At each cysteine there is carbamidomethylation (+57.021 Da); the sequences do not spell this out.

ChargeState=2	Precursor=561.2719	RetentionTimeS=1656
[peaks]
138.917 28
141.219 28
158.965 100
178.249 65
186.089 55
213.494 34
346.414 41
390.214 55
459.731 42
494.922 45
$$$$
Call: GQQAM[+15.9949]SIGASR [0.60]
Observed mass: 1120.529 Da
Identified fragments: 186.089 = b2; 390.214 = y4; 459.731 = y9-H2O^2

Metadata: The origin of the sample is Caenorhabditis elegans. Sample conditions: material: whole body; genotype: wild type; treatment: Pseudomonas lurida MYb11; time: 12 h post L4 (young adult); medium: peptone-free medium plates. The peptides come from proteins digested with trypsin. Instrument: Orbitrap Fusion Lumos (fragmentation by HCD).